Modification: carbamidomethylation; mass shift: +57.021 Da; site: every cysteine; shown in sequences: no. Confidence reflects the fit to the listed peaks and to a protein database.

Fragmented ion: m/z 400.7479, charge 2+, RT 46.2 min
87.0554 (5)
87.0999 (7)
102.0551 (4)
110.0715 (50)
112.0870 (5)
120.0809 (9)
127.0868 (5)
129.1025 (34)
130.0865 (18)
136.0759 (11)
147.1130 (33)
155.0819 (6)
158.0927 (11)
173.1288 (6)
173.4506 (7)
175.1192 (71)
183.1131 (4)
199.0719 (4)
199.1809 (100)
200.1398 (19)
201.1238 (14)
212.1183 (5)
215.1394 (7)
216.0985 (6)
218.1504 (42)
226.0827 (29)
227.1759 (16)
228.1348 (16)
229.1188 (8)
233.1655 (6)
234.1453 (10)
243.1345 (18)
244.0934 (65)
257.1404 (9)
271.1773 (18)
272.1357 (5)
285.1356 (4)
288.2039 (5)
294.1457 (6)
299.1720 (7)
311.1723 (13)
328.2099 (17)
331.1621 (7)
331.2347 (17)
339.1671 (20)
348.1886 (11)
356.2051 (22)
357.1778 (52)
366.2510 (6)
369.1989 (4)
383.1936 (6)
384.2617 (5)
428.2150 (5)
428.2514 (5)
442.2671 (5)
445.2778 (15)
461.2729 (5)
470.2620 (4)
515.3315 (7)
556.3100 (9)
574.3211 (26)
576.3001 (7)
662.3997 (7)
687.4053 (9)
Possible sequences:
1. LIENLAK (confidence 99%)
Mods: none
Theoretical neutral mass: 799.4804 Da
Backbone bonds with an ion: 6 of 6
From protein: Rubredoxin (bcd, D5RDA0)
Residues: 460-466
Organism: Fusobacterium nucleatum
Fragment assignments: 87.06: Imm-N; 102.06: Imm-E; 129.10: y1-H2O; 130.09: y1-NH3; 147.11: y1; 199.18: a2; 200.14: y2-H2O; 201.12: y2-NH3; 218.15: y2; 227.18: b2; 299.17: int(NLA); 331.23: y3; 339.17: int(IEN-H2O); 357.18: int(IEN); 428.22: int(ENLA); 428.25: y4-NH3; 442.27: a4; 445.28: y4; 470.26: b4; 556.31: y5-H2O; 574.32: y5; 687.41: y6

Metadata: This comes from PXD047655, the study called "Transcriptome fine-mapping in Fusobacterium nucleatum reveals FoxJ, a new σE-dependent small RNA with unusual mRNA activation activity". Sampled organism(s): Fusobacterium nucleatum subsp. nucleatum ATCC 23726. The sample: strain: ATCC 23726; material: cells; genome: NZ_CP028109.1. Peptides were produced with trypsin as the protease. Instrument: Orbitrap Fusion, HCD.